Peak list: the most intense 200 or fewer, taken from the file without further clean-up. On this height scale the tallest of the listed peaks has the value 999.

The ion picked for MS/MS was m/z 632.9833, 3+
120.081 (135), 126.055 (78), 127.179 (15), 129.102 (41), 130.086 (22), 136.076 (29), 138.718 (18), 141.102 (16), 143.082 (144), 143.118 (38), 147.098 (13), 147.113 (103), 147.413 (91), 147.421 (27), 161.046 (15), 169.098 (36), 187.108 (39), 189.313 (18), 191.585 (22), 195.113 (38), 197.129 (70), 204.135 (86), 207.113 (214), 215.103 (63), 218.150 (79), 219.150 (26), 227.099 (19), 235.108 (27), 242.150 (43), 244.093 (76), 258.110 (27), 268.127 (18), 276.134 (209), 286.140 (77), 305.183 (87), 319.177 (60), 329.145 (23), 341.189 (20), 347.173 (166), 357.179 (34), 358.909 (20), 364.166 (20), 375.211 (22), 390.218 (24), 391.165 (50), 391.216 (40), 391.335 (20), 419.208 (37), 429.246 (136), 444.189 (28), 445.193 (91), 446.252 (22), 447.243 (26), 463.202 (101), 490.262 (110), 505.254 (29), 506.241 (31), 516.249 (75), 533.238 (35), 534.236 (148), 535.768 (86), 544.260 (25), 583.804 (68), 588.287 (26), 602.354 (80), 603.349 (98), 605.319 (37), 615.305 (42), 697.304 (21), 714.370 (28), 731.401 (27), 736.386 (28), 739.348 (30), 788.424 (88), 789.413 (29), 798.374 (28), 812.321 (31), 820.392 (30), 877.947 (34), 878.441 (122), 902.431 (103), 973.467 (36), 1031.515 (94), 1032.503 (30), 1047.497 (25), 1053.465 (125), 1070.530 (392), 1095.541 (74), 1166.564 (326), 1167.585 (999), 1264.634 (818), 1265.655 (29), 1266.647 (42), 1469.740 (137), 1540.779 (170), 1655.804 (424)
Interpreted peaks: y1 at 147.113, y2 at 204.135, y3 at 305.183, y5 at 490.262, y6 at 603.349, y7 at 731.401, y10 at 1095.541, y11^2+ at 583.804, y12 at 1265.655, y14 at 1469.740, y15 at 1540.779, y16 at 1655.804, y17^2+ at 877.947, b2 at 143.082, b3 at 242.150, b4 at 357.179, b11 at 1053.465, b12 at 1166.564, y1-18 at 129.102, y1-17 at 130.086, y2-17 at 187.108, y7-17 at 714.370, DAG internal at 244.093, AGF internal at 276.134, AVD internal at 286.140, DAGF internal at 391.165, F immonium at 120.081
Proposed sequence: AAVDAGFVANDLQIGQTGK, carrying a sodium ion in place of a proton (+21.982 Da) at an undetermined site
Est. probability: 90%
Neutral mass: 1895.928 Da

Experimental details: The study covers Spodoptera frugiperda and Trichoplusia ni. Sample conditions: strain: High Five; material: cells; extract: tryptic peptides, high pH reversed-phase prefractionated; method: MaxQuant Andromeda peak list, HCD FTMS. Digest: trypsin. Note that fragments of known charge are reported as if singly charged.